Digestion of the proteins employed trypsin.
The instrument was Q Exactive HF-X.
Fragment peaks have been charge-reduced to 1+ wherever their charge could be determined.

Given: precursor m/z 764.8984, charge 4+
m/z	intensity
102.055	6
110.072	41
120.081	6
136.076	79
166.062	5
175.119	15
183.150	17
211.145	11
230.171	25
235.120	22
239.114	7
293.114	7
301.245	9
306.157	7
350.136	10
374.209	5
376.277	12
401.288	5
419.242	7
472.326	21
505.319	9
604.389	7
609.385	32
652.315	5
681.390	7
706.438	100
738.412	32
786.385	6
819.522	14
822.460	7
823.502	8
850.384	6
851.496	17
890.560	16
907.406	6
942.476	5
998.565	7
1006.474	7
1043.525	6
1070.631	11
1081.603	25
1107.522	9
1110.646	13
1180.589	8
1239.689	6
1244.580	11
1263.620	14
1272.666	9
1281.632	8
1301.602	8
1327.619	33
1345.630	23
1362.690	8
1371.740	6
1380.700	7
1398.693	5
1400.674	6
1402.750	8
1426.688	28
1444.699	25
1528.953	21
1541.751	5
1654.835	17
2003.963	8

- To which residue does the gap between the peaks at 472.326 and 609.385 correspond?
  It works out to 137.059, which fits histidine (H) (residue mass 137.059).

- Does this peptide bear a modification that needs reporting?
  Yes. On the peptide: a TMT 6/10/11-plex tag on the N-terminus and oxidation on M2.

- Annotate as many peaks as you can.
  102.055 is imm E | 110.072 is imm H | 136.076 is imm Y | 175.119 is y1 | 183.150 is int PI-CO | 211.145 is int PI | 230.171 is tag ion | 235.120 is int PH | 239.114 is int TH | 293.114 is int YE | 301.245 is a1 | 306.157 is int PHA | 350.136 is int YEG | 374.209 is int PIY | 401.288 is y3 | 419.242 is int ALPH | 472.326 is y4 | 609.385 is y5 | 706.438 is y6 | 786.385 is b6-CH4SO | 819.522 is y7 | 850.384 is b6 | 890.560 is y8 | 907.406 is b7 | 942.476 is b8-CH4SO | 1006.474 is b8 | 1043.525 is b9-CH4SO | 1107.522 is b9 | 1110.646 is y10 | 1180.589 is b10-CH4SO | 1239.689 is y11 | 1244.580 is b10 | 1281.632 is b11-CH4SO | 1327.619 is b11-H2O | 1345.630 is b11 | 1380.700 is b12-CH4SO | 1402.750 is y12 | 1426.688 is b12-H2O | 1444.699 is b12 | 1541.751 is b13 | 1654.835 is b14 | 2003.963 is b17

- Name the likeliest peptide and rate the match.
  1. [+229.1629]-VM[+15.9949]DSGDGVTHTVPIYEGYALPHAILR, 0.99

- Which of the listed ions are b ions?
  b6, b7, b8, b9, b10, b11, b12, b13, b14 and b17.

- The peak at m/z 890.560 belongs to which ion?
  The annotation at m/z 890.560 is y8, which stands for the last 8 residues (ALPHAILR), charge 1+.

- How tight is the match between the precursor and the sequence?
  Since the calculated m/z is 764.8983, the error works out to +0.2 ppm.

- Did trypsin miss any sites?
  Count: 0.